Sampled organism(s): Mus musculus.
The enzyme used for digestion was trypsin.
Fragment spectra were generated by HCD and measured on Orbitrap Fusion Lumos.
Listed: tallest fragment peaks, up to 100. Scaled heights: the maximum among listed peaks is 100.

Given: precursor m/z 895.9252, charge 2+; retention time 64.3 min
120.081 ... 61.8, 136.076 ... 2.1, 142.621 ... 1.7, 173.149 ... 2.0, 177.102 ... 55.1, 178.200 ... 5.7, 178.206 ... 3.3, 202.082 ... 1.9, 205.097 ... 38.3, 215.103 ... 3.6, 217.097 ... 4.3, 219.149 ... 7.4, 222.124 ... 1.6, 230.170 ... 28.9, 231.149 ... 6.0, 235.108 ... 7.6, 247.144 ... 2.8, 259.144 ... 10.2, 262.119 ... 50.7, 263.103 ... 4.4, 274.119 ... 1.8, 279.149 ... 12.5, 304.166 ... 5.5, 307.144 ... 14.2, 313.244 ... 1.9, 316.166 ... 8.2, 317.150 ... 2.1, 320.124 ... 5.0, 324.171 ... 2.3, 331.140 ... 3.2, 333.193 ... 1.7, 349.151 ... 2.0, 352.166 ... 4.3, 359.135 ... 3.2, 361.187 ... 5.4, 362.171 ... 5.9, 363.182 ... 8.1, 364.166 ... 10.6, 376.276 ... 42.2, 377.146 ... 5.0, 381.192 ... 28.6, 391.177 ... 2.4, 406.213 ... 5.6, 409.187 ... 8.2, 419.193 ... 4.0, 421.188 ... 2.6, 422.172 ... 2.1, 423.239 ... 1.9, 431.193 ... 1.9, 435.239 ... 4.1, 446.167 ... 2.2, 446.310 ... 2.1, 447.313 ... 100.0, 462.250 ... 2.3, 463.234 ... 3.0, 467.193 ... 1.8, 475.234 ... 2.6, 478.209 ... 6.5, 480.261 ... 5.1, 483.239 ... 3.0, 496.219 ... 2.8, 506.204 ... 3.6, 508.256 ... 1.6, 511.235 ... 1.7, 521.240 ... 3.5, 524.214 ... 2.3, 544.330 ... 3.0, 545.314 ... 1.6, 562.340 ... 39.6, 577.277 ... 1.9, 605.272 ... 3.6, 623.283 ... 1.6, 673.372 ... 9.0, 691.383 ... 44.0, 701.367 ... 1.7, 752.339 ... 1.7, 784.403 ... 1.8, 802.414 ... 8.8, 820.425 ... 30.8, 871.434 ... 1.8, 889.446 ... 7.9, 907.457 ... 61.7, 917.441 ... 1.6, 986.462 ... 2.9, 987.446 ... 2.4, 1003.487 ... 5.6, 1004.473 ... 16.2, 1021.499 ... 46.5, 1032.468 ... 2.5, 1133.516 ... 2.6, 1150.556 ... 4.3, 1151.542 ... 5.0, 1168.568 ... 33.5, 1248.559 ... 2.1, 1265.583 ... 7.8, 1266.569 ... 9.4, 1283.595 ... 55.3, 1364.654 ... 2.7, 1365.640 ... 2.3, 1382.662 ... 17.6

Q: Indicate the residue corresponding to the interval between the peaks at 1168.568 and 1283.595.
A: Taking the difference yields 115.027, in agreement with aspartate (D), residue mass 115.027.

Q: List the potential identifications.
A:
- GFGFVDFNSEEDAK[+229.1629], 99%

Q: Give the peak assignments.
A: 120.081: Imm-F | 177.102: a2 | 202.082: int(NS) | 205.097: b2 | 215.103: int(VD) | 219.149: int(FV-28) | 230.170: intact tag | 235.108: int(DF-28) | 247.144: int(FV) | 262.119: b3 | 263.103: int(DF) | 304.166: int(GFV) | 331.140: int(FNS-18) | 349.151: int(FNS) | 352.166: int(FGF) | 362.171: int(FVD) | 376.276: y1 | 377.146: int(DFN) | 381.192: a4 | 391.177: b4-18 | 409.187: b4 | 419.193: int(GFVD) | 447.313: y2 | 480.261: a5 | 508.256: b5 | 544.330: y3-18 | 545.314: y3-17 | 562.340: y3 | 605.272: b6-18 | 623.283: b6 | 673.372: y4-18 | 691.383: y4 | 752.339: b7-18 | 802.414: y5-18 | 820.425: y5 | 889.446: y6-18 | 907.457: y6 | 1003.487: y7-18 | 1004.473: y7-17 | 1021.499: y7 | 1150.556: y8-18 | 1151.542: y8-17 | 1168.568: y8 | 1265.583: y9-18 | 1266.569: y9-17 | 1283.595: y9 | 1364.654: y10-18 | 1365.640: y10-17 | 1382.662: y10

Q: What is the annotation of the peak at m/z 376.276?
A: It is y1 at m/z 376.276: the last residue (K), charge 1+.

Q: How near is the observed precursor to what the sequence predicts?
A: Calculated m/z 895.9254 implies an error of -0.2 ppm.

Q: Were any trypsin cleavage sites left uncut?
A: Zero missed sites.

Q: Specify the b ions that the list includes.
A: b2, b3, b4, b5 and b6.